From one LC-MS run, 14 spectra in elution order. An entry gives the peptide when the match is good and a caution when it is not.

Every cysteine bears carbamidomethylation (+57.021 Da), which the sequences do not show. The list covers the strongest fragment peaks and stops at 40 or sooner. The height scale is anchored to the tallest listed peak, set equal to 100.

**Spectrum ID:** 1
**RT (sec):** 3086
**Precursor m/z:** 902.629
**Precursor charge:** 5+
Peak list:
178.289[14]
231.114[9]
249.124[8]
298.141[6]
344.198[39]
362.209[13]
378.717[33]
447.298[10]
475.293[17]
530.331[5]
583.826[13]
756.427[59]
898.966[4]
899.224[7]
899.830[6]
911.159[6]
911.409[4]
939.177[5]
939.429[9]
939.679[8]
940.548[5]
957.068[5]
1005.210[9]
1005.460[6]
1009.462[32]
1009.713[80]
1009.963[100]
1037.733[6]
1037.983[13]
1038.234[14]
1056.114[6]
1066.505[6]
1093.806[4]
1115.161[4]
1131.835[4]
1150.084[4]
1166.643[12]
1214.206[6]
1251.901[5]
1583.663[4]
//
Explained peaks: 530.331: y4+, 756.427: y6+ +PE, 378.717: y6++, 940.548: y8+ +AI, 1166.643: y10+ +PE, 583.826: y10++, 1150.084: y20++, 249.124: b2+ +FT, 362.209: b3+ +L, 475.293: b4+ +L, 1115.161: b29+++, 1214.206: b32+++ +PEA, 1251.901: b33+++ +I, 231.114: b2-H2O+, 344.198: b3-H2O+, 447.298: a4+, 899.224: precursor-NH3^5, 298.141: int PEA
Peptide matches:
1) FTLLPTCCLGNCDKGPNMMIDEDTHAHLTPEAIPELLER: 60%

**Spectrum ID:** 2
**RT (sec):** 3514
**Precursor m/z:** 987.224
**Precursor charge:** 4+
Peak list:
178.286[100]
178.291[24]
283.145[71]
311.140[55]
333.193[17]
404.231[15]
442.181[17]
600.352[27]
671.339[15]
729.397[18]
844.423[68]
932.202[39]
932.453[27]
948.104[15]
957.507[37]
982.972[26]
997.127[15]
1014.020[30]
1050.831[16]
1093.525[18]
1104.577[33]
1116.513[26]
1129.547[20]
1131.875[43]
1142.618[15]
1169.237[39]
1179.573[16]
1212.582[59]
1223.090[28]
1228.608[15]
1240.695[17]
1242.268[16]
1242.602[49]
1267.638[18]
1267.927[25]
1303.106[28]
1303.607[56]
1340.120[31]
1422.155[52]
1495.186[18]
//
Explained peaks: 333.193: y2+ +WK, 404.231: y3+ +A, 600.352: y5+ +PV, 729.397: y6+ +E, 844.423: y7+ +D, 957.507: y8+ +L, 1104.577: y9+ +F, 1267.638: y10+ +Y, 1014.020: y17++, 1179.573: y20++ +TDD, 1223.090: y21++ +S, 1303.106: y22++ +C, 1212.582: y31+++, 311.140: b2+ +YF, 442.181: b3+ +M, 1242.602: b10+, 671.339: b11++ +V, 1340.120: b23++, 948.104: b24+++ +Y, 1495.186: b25++ +F, 997.127: b25+++, 283.145: a2+, 982.972: precursor-NH3++++, 1303.607: y22++ M+1
Peptide matches:
1) YFMLNKPQGYVCSTDDPDHPTVLYFLDEPVAWK: 90%
Modified residues: only the fixed ones | Monoisotopic mass: 3944.8430 Da | Share of listed intensity explained: 61% | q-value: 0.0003 | Protein: Ribosomal small subunit pseudouridine synthase A (rsuA, P0AA45)

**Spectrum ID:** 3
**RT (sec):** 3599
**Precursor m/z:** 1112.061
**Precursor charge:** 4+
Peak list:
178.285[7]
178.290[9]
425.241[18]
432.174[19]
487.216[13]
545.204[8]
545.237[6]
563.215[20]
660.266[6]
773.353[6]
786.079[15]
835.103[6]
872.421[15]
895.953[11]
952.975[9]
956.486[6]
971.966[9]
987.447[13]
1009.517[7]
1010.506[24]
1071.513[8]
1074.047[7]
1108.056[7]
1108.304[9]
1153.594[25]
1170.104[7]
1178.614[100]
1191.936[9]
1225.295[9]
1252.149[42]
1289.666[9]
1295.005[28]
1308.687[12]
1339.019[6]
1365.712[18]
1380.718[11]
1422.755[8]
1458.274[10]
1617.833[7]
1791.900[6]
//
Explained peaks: 1010.506: y9+, 895.953: y16++, 952.975: y17++ +N, 1009.517: y18++ +I, 1178.614: y21++ +PLQ, 786.079: y21+++, 1252.149: y22++ +F, 835.103: y22+++, 1365.712: y24++ +NL, 1153.594: y31+++, 1191.936: y32+++ +D, 1295.005: y35+++ +PIV, 432.174: b4+, 563.215: b5+ +M, 660.266: b6+ +P, 773.353: b7+ +I, 872.421: b8+ +V, 987.447: b9+ +D, 1170.104: y21-NH3++, 545.204: b5-H2O+, 425.241: int PIVD, 545.237: int PQGFD
Peptide matches:
1) TTNDMPIVDPQGFDALNLFPLQINPHFTNALPEGHKGETR: 90%
Modified residues: none | Monoisotopic mass: 4444.1910 Da | Share of listed intensity explained: 73% | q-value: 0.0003 | Protein: Peptidase E (pepE, P0A7C7)

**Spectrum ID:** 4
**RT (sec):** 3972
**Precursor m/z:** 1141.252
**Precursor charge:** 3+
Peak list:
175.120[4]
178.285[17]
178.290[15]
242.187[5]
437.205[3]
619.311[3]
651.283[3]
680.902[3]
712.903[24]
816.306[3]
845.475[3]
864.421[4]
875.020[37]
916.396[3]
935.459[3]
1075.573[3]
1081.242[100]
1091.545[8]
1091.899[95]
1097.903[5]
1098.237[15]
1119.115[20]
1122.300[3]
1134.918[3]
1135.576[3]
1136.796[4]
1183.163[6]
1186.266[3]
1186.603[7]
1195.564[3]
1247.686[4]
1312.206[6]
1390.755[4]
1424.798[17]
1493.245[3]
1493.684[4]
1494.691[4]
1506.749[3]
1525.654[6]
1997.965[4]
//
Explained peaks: 1424.798: y15+, 712.903: y15++, 1997.965: b19+, 680.902: y15-CH4SO++, 1135.576: precursor-NH3+++
Peptide matches:
1) NELVAAMGEENQTLNLAAQPPAVVLM[Oxidation]AGLQGAGK: 60%

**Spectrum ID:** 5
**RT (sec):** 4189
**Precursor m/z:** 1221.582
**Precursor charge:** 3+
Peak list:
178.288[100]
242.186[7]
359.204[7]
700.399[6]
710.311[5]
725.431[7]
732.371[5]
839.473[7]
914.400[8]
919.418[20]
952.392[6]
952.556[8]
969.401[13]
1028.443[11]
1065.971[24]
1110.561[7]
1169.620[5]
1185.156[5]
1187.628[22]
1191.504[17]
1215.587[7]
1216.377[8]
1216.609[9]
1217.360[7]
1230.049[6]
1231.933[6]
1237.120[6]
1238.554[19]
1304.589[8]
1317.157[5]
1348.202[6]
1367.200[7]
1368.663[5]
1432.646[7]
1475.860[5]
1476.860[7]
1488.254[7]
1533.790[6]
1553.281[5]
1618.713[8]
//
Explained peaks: 710.311: y6+, 914.400: y8+ +GF, 1028.443: y9+ +N, 1191.504: y10+ +Y, 1304.589: y11+ +L, 1432.646: y12+ +Q, 1618.713: y14+ +DA, 1065.971: y19++, 1238.554: y22++ +PFT, 1187.628: b11+, 1230.049: y22-NH3++, 1169.620: b11-H2O+, 1215.587: precursor-H2O+++
Peptide matches:
1) EKVVAIFAEAEPFTPSDNVDAQLYNGFFSDADR: 90%
Modified residues: none | Monoisotopic mass: 3661.7213 Da | Share of listed intensity explained: 34% | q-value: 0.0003 | Protein: Exodeoxyribonuclease I (sbcB, P04995)

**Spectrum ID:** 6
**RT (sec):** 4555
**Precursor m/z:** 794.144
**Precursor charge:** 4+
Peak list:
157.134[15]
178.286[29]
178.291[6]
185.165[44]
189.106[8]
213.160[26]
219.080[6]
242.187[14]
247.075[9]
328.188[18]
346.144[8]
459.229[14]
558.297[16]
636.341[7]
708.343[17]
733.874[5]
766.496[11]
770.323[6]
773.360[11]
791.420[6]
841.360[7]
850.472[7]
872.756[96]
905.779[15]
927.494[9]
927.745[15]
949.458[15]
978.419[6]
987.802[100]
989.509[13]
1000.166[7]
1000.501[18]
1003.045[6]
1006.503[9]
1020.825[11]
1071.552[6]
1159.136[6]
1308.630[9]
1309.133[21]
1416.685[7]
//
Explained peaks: 770.323: y6+, 841.360: y7+ +A, 978.419: y8+ +H, 773.360: y13++, 1308.630: y22++, 872.756: y22+++, 905.779: y23+++ +V, 949.458: y24+++ +M, 987.802: y25+++ +D, 1020.825: y26+++ +V, 213.160: b2+ +LV, 328.188: b3+ +D, 459.229: b4+ +M, 558.297: b5+ +V, 185.165: a2+, 219.080: int DM-CO, 247.075: int DM, 346.144: int VDM, 1309.133: y22++ M+1
Peptide matches:
1) LVDMVPEELRDIFAPLIDEHAYSDEEK: 90%
Modified residues: none | Monoisotopic mass: 3172.5274 Da | Share of listed intensity explained: 66% | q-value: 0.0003 | Protein: 5'-deoxynucleotidase YfbR (yfbR, Q8XCV3)

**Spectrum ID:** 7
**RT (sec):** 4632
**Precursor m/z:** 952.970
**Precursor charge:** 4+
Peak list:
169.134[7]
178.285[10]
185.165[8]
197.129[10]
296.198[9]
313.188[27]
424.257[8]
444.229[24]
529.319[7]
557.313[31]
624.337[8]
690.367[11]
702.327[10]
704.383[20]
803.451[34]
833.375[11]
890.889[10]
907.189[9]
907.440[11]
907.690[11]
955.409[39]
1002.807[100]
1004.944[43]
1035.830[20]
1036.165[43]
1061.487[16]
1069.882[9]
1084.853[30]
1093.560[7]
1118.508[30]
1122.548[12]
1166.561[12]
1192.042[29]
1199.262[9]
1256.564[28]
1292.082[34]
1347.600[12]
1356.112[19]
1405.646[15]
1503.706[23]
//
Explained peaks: 702.327: y14++, 833.375: y16++ +FD, 890.889: y17++ +D, 955.409: y18++ +E, 1004.944: y19++ +V, 1061.487: y20++ +L, 1118.508: y21++ +N, 1192.042: y22++ +F, 1256.564: y23++ +E, 1292.082: y24++ +A, 1356.112: y25++ +Q, 1405.646: y26++ +V, 1503.706: y28++ +PV, 1002.807: y28+++, 1035.830: y29+++ +V, 1084.853: y30+++ +F, 1122.548: y31+++ +I, 313.188: b3+ +IAQ, 444.229: b4+ +M, 557.313: b5+ +I, 704.383: b6+ +F, 803.451: b7+ +V, 1347.600: y25-NH3++, 529.319: a5+, 169.134: int VP-CO, 197.129: int VP, 296.198: int VPV, 424.257: int PVVQ, 624.337: int PVVQAE, 1036.165: y29+++ M+1
Peptide matches:
1) IAQMIFVPVVQAEFNLVEDFDATDRGEGGFGHSGR: 99%
Modified residues: none | Monoisotopic mass: 3807.8315 Da | Share of listed intensity explained: 88% | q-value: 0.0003 | Protein: Deoxyuridine 5'-triphosphate nucleotidohydrolase (dut, P64007)

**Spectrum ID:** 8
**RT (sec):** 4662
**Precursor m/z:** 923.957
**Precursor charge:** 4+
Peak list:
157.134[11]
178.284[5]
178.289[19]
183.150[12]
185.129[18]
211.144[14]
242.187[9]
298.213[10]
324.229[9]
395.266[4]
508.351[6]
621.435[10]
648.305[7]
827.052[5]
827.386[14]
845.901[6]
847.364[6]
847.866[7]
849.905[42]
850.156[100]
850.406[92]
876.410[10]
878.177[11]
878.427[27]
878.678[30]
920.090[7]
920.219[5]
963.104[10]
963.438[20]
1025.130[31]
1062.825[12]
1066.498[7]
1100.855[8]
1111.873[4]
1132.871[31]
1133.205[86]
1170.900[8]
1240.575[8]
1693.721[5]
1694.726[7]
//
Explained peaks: 648.305: y5+, 1693.721: y14+, 847.364: y14++, 827.052: y21+++, 185.129: b2+ +AL, 298.213: b3+ +L, 395.266: b4+ +P, 508.351: b5+ +L, 621.435: b6+ +L, 157.134: a2+, 847.866: y14++ M+1, 1694.726: y14+ M+1
Peptide matches:
1) ALLPLLWEMFPNHPNLLPAYFAEDDHPQM[Oxidation]EK: 90%
Modified residues: oxidation on M29 | Monoisotopic mass: 3691.7843 Da | Share of listed intensity explained: 13% | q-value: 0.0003 | Protein: Putative acid--amine ligase YgiC (ygiC, P0ADT7)

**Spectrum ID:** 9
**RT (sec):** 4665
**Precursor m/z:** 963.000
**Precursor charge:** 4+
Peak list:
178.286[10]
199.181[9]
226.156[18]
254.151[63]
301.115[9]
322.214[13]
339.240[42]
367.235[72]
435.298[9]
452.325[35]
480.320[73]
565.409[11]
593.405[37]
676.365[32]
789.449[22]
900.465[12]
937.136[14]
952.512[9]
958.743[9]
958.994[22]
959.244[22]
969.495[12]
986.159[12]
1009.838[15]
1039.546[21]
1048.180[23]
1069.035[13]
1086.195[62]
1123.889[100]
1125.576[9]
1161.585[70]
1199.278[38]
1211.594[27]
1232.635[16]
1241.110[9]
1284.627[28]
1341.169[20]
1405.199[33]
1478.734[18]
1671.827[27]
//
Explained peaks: 676.365: y6+, 789.449: y7+ +I, 952.512: y8+ +Y, 1039.546: y9+ +S, 1211.594: y11+ +GD, 1671.827: y15+, 900.465: y16++ +K, 1069.035: y19++ +AEH, 1125.576: y20++ +L, 1241.110: y22++ +CA, 1284.627: y23++ +S, 1341.169: y24++ +L, 1405.199: y26++ +GA, 937.136: y26+++, 1478.734: y27++ +F, 986.159: y27+++, 1009.838: y28+++ +A, 1048.180: y29+++ +D, 1086.195: y30+++ +N, 1123.889: y31+++ +L, 1161.585: y32+++ +I, 1199.278: y33+++ +L, 254.151: b3+ +GPV, 367.235: b4+ +L, 480.320: b5+ +I, 593.405: b6+ +L, 226.156: a3+, 339.240: a4+, 452.325: a5+, 565.409: a6+, 958.743: precursor-NH3++++, 301.115: int NDA, 958.994: precursor-NH3++++ M+1, 959.244: precursor-NH3++++ M+2
Peptide matches:
1) GPVLILNDAFGALSCALAEHKPYSIGDSYISELATR: 99%
Modified residues: only the fixed ones | Monoisotopic mass: 3847.9455 Da | Share of listed intensity explained: 94% | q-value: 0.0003 | Protein: Ribosomal RNA large subunit methyltransferase G (rlmG, Q8XAK8)

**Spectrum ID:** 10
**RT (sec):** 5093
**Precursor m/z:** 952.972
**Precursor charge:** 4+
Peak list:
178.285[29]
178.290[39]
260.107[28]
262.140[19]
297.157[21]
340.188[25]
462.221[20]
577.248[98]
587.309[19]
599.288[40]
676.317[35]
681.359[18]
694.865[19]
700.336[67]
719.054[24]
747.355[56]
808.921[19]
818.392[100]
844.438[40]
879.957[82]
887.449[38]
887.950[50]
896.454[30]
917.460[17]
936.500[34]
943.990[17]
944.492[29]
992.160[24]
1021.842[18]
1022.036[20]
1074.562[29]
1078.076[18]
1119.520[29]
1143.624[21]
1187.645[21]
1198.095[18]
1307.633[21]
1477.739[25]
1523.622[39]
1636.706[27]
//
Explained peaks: 262.140: y2+ +DK, 462.221: y4+ +AE, 577.248: y5+ +D, 676.317: y6+ +V, 747.355: y7+ +A, 818.392: y8+ +A, 917.460: y9+ +V, 1119.520: y11+ +DS, 1523.622: y14+ +DCE, 1636.706: y15+ +L, 694.865: b13++, 808.921: b15++ +VE, 844.438: b16++ +A, 879.957: b17++ +A, 936.500: b18++ +I, 1143.624: b22++, 1022.036: b20-NH3++, 1078.076: b21-H2O++
Peptide matches:
1) IGKDDPAHINDVIVEAAISTILDCEDSVAAVDAEDK: 90%
Modified residues: only the fixed ones | Monoisotopic mass: 3807.8360 Da | Share of listed intensity explained: 52% | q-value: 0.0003 | Protein: Malate synthase G (glcB, P37330)

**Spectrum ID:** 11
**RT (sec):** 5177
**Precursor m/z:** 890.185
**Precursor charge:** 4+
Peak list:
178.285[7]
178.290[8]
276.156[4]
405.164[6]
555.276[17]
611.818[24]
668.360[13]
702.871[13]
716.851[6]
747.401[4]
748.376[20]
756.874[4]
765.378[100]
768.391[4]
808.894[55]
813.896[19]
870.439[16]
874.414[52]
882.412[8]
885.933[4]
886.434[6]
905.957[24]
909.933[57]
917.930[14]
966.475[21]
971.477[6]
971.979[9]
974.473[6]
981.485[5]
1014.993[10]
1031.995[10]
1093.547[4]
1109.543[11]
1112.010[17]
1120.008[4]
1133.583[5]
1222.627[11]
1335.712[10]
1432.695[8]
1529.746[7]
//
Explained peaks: 276.156: y2+ +EK, 747.401: y6+, 1133.583: y10+, 1432.695: y13+ +PSD, 716.851: y13++, 1529.746: y14+ +P, 765.378: y14++, 808.894: y15++ +S, 874.414: y16++ +M, 909.933: y17++ +A, 966.475: y18++ +I, 1031.995: y19++ +M, 1112.010: y20++ +C, 981.485: b8+, 1109.543: b9+ +Q, 555.276: b9++, 1222.627: b10+ +I, 611.818: b10++, 1335.712: b11+ +L, 668.360: b11++, 748.376: b12++ +C, 813.896: b13++ +M, 870.439: b14++ +I, 905.957: b15++ +A, 971.477: b16++ +M, 1014.993: b17++ +S, 885.933: precursor-NH3++++, 405.164: int LCM, 971.979: b16++ M+1
Peptide matches:
1) DM[Oxidation]IQNHLLQILCMIAMSPPSDLSADSIRDEK: 90%
Modified residues: oxidation on M2 | Monoisotopic mass: 3556.7034 Da | Share of listed intensity explained: 88% | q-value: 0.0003 | Protein: Glucose-6-phosphate 1-dehydrogenase (zwf, Q8XCJ6)

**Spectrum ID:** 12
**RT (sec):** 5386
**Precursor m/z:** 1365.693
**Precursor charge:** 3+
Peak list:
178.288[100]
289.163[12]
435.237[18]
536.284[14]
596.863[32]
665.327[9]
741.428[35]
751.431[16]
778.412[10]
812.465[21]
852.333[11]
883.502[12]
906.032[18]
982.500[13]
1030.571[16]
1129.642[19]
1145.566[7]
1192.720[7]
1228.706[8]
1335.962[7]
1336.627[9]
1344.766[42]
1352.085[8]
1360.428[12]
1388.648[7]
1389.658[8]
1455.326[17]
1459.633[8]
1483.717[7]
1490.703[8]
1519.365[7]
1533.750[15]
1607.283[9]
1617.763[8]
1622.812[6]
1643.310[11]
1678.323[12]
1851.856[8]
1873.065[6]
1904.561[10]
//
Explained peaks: 741.428: y7+, 812.465: y8+ +A, 883.502: y9+ +A, 1030.571: y10+ +F, 1129.642: y11+ +V, 1228.706: y12+ +V, 1483.717: b26++
Peptide matches:
1) VDIGFIEGPCHSTEIISEPWLEDELVVFAAPTSPLAR: 60%

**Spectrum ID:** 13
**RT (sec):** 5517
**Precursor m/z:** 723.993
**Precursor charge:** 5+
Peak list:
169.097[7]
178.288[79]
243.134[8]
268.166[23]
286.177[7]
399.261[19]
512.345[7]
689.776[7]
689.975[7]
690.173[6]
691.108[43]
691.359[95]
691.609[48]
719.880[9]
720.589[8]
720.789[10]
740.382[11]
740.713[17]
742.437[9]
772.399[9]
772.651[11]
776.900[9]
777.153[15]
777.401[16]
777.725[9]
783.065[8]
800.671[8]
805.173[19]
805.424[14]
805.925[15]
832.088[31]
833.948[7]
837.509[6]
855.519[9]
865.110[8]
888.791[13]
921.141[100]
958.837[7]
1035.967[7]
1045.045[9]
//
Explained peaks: 740.382: y19+++, 783.065: y20+++ +Q, 832.088: y21+++ +F, 865.110: y22+++ +V, 888.791: y23+++ +A, 921.141: y24+++ +P, 958.837: y25+++ +L, 286.177: b3+ +ATL, 399.261: b4+ +L, 512.345: b5+ +I, 742.437: b7+ +ET, 855.519: b8+ +L, 268.166: b3-H2O+, 837.509: b8-H2O+, 720.589: precursor-NH3^5, 720.789: precursor-NH3^5 M+1, 740.713: y19+++ M+1
Peptide matches:
1) ATLLIETLPAVFQMDEILHALRDHIVGLNCGR: 90%
Modified residues: only the fixed ones | Monoisotopic mass: 3614.9065 Da | Share of listed intensity explained: 39% | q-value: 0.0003 | Protein: Malate synthase A (aceB, P08997)

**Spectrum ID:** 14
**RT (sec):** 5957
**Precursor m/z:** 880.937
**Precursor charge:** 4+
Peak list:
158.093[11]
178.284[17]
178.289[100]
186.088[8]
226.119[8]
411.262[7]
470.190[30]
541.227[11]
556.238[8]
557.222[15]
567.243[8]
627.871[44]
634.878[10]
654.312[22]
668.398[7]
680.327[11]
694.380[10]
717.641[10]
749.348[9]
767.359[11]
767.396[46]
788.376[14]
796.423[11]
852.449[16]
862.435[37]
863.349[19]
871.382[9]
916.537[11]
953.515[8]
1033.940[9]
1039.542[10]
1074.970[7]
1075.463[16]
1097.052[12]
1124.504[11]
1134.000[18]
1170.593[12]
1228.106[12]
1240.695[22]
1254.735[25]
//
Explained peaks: 916.537: y8+, 1254.735: y11+ +PQI, 627.871: y11++, 1033.940: b18++, 1134.000: b20++ +TV, 668.398: y12-H2O++, 1075.463: b19-H2O++
Peptide matches:
1) MGELM[Oxidation]AESHASMRDDFEITVPQIDTLVEIVK: 25%
2) MGELMAESHASM[Oxidation]RDDFEITVPQIDTLVEIVK: 20%
3) M[Oxidation]GELMAESHASMRDDFEITVPQIDTLVEIVK: 15%
The peaks do not settle the modification site.

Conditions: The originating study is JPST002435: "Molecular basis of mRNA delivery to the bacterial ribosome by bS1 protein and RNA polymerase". Species of origin: Escherichia coli. Experimental condition: fraction: peptide SEC fraction 5. The peptides come from proteins digested with trypsin. Instrument: Orbitrap Fusion Lumos; fragmentation: HCD.